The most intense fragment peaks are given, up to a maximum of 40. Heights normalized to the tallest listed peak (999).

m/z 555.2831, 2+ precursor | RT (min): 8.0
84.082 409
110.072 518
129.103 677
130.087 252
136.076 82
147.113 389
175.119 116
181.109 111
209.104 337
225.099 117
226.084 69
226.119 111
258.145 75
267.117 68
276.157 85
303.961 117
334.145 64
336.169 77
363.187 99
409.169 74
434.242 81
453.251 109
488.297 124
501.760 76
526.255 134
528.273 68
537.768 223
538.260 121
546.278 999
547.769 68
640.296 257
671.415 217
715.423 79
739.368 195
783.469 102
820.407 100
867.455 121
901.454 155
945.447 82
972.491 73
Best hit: QNKVNYSEK
Probability correct: 0.99
Modifications: none
Theoretical neutral mass: 1108.5513 Da
Intensity explained: 57%
Backbone bonds with an ion: 7 of 8
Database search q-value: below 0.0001
Precursor neutral mass: 1108.552 Da
Residues the ladder does not order: Q1-N2
Fragment matches: 84.082 = immonium K-NH3 | 129.103 = y1-H2O | 130.087 = y1-NH3 | 136.076 = immonium Y | 147.113 = y1 | 225.099 = b2-H2O | 226.084 = b2-NH3 | 258.145 = y2-H2O | 276.157 = y2 | 363.187 = y3 | 453.251 = b4-NH3 | 526.255 = y4 | 546.278 = prec-H2O(2+) | 640.296 = y5 | 739.368 = y6 | 867.455 = y7 | 945.447 = b8-H2O

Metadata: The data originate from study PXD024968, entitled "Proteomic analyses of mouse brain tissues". Biological source: Mus musculus. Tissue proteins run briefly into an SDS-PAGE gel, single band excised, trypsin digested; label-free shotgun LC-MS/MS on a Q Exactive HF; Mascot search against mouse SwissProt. Protein digestion was performed with trypsin. Instrument: Q Exactive HF; fragmentation: HCD.